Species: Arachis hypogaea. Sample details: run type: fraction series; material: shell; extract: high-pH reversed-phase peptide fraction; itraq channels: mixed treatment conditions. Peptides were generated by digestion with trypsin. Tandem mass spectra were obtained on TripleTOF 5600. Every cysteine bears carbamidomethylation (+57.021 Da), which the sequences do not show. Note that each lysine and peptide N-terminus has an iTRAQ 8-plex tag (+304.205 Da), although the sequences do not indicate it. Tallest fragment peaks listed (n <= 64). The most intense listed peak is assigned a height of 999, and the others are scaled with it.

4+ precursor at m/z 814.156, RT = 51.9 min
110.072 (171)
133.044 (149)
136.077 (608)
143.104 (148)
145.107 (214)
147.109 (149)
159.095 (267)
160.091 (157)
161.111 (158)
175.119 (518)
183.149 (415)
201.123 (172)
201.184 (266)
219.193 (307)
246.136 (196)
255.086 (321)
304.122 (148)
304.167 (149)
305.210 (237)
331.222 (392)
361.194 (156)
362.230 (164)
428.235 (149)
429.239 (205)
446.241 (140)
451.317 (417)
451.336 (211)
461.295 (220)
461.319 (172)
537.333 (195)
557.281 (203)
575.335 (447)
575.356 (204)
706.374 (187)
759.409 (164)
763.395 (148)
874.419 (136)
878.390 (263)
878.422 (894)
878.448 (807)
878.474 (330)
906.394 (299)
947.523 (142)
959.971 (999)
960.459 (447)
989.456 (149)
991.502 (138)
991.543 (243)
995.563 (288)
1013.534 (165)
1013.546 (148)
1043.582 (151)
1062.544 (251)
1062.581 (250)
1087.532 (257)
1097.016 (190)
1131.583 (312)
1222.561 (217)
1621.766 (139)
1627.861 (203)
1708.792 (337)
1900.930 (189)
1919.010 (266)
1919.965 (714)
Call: GVNMGDLACLPISSGWYDLPVEEN[+0.9840]RR (probable, 95%)
Modifications: deamidation on N24 | Formula: C134[13C]7H221N38[15N]O45S2 | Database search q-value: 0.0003 | Protein match: Amine oxidase (Ahy_B08g090339, A0A444Y056) | Protein positions: 204-229 | Neutral mass: 3252.595 Da | Residues the ladder does not order: P11-I12, S14-D18, L19-E23
Fragment matches: 175.119 = y1; 331.222 = y2; 446.241 = y3; 1013.534 = y8; 1621.766 = y13; 1708.792 = y14; 959.971 = y16^2; 362.230 = b1; 461.295 = b2; 575.356 = b3; 706.374 = b4; 763.395 = b5; 878.422 = b6; 991.502 = b7; 1062.544 = b8; 1222.561 = b9; 428.235 = y3-H2O; 557.281 = y4-H2O; 1900.930 = y16-H2O; 1087.532 = y18-H2O^2; 136.077 = imm. Y; 159.095 = imm. W; 305.210 = intact tag